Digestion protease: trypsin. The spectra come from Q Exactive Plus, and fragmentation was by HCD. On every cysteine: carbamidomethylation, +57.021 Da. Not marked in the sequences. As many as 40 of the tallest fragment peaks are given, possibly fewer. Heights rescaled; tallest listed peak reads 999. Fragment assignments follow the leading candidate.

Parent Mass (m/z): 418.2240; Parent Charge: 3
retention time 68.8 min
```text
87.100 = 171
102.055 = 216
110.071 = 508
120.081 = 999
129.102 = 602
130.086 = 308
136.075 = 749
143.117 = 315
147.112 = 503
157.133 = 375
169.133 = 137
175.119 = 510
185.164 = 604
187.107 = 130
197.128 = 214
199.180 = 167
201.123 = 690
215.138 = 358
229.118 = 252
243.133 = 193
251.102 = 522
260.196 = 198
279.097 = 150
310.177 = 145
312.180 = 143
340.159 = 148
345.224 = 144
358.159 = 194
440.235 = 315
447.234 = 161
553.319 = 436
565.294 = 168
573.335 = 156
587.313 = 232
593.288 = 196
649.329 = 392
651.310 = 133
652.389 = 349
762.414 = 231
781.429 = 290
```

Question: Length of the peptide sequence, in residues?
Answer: 10 residues long.

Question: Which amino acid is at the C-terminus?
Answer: It is lysine (K).

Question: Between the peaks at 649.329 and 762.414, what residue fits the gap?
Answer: The gap comes to 113.085. The residue that fits is leucine or isoleucine (L/I), residue mass 113.084.

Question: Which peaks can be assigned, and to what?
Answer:
  147.11 y1
  310.18 y2
  447.23 y3
  649.33 y5
  762.41 y6
  129.10 y1-H2O
  130.09 y1-NH3
  185.16 a2
  340.16 int TTH
  110.07 Imm-H
  136.08 Imm-Y

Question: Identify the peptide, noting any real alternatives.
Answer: {"LVDYITTHYK": "99%"}

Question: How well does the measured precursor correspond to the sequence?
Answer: Taking 418.2239 as the calculated m/z, the error equals +0.2 ppm.

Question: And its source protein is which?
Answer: Mitochondrial-processing peptidase subunit beta (Pmpcb, Q9CXT8), residues 226 to 235.

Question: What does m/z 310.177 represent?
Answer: At m/z 310.177 the ion is y2, which denotes the last 2 residues (YK), charge 1+.

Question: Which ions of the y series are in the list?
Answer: y1, y2, y3, y5 and y6.